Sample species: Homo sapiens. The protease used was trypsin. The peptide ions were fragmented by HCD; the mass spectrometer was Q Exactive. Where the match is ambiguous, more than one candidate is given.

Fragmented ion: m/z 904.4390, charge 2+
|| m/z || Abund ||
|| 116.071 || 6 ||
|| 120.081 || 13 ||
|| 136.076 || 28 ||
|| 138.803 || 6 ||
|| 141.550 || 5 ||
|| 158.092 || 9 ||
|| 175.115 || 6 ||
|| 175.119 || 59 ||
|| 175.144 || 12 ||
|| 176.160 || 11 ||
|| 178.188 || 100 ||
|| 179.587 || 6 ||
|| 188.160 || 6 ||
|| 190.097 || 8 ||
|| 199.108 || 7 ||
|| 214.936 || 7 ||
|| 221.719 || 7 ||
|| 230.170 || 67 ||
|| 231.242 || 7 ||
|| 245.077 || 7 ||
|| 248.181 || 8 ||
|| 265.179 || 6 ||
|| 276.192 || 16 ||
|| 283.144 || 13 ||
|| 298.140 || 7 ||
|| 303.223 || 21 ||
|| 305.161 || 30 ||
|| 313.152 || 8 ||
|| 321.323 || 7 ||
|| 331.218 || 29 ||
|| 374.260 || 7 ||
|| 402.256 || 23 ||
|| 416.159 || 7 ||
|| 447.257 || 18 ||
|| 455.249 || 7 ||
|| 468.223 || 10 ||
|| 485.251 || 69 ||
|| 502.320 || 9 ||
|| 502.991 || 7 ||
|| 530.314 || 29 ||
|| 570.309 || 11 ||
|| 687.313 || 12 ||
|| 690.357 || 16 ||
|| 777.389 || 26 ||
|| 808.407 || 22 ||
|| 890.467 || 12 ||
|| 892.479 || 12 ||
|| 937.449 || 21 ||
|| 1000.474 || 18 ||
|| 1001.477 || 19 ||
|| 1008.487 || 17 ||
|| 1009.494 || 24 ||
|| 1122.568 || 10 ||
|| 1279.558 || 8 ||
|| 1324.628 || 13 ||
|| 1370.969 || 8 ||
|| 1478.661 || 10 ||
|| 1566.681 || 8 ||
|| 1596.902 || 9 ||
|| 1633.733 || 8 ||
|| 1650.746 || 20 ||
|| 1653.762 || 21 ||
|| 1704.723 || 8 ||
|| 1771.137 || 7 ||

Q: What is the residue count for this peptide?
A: 13 residues.

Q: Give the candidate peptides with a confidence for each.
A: [TMT6plex]-TAQYDEAISDYFR
Posterior probability: 99%

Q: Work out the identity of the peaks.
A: {"y1 +R": 175.119, "y3 +YF": 485.251, "y5 +SD": 687.313, "y8 +EAI": 1000.474, "b1 +[TMT6plex]-T": 331.218, "b2 +A": 402.256, "b3 +Q": 530.314, "b5 +YD": 808.407, "b6 +E": 937.449, "b7 +A": 1008.487, "y1-17": 158.092, "y2-17": 305.161, "y3-17": 468.223, "a1": 303.223, "a2": 374.260, "a3": 502.320, "internal DE": 245.077, "imm F": 120.081, "imm Y": 136.076, "tag ion": 230.170, "y8 isotope": 1001.477}

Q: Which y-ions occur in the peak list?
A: y1, y3, y5 and y8.

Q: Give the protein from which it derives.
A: Bifunctional purine biosynthesis protein ATIC (ATIC, P31939), residues 182 to 194.